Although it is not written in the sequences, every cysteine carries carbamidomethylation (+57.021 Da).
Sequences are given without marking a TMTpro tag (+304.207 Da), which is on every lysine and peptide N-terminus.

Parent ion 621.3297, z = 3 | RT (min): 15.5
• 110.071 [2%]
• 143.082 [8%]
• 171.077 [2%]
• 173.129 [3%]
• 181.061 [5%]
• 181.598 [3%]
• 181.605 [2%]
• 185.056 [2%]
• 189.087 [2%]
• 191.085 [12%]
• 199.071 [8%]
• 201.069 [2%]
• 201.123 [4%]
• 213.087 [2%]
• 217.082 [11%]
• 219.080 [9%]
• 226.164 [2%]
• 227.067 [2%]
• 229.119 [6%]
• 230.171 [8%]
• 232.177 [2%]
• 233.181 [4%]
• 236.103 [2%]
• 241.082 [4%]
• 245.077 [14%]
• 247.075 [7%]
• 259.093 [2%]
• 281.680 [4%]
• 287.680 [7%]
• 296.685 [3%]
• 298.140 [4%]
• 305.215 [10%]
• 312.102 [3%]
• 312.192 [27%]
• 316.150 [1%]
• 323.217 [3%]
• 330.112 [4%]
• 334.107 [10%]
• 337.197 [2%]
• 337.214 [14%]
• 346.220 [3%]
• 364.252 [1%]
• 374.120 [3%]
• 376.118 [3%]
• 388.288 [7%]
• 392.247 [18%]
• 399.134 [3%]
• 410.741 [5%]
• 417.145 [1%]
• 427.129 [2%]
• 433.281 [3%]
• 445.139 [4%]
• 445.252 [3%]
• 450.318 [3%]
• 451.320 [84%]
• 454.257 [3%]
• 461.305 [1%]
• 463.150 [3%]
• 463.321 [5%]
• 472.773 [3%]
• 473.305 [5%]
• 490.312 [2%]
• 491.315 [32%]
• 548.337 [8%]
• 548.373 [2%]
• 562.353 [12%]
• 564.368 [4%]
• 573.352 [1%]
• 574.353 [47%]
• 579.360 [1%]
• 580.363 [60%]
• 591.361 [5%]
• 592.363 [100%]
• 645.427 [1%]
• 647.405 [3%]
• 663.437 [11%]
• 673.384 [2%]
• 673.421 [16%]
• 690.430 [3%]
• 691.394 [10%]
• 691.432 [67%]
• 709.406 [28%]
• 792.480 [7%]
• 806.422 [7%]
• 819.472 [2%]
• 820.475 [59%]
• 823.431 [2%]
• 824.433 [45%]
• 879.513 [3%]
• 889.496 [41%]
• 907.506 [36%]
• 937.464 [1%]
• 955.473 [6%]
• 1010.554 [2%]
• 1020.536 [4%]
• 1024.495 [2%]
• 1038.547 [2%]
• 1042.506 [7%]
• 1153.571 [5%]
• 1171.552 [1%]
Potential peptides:
1. MRDIMSDEEK	weak, 50%
2. MRDIMDSEEK	very weak, 25%
3. another sequence or form	very weak, 25%
The peaks leave doubt about the order of one residue pair.
Fragment matches, taking the likeliest candidate: b2 at 592.363, y1 at 451.320, y2 at 580.363, b4 at 820.475, b2-H2O at 574.353, y4 at 824.433, y3 at 709.406, int(DE) at 245.077, int(MS-CO) at 191.085, y2-H2O at 562.353, int(DE-CO) at 217.082, y3-H2O at 691.394, int(MSD) at 334.107, cleaved tag at 305.215, int(MS) at 219.080, y4-H2O at 806.422, a4 at 792.480, y6 at 1042.506, b2-H2O^2 at 287.680, int(DI) at 229.119, b7 at 1153.571, b4^2 at 410.741, a2 at 564.368, int(DI-CO) at 201.123, y2-H2O^2 at 281.680, b6-H2O at 1020.536, int(EE-H2O) at 241.082, int(MSDE) at 463.150, b2^2 at 296.685, int(DEE) at 374.120, y6-H2O at 1024.495, y1^2 at 226.164, int(MS-H2O) at 201.069, int(EE) at 259.093, b6 at 1038.547, a6 at 1010.554, int(DE-H2O) at 227.067

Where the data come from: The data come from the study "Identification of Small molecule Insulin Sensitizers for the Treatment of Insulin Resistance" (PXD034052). The sample material stems from Mus musculus. Reduction, alkylation, SP3 cleanup, trypsin/Lys-C digestion, TMTpro-16plex labelling, pooling, basic pH reverse-phase fractionation (24 fractions, 12 analysed), stage-tip desalting, LC-MS/MS on Orbitrap Eclipse. Sample conditions: multiplex: pooled TMTpro-16plex channels of mixed experimental conditions. enzyme=trypsin. Fragmentation: HCD; instrument: Orbitrap Eclipse.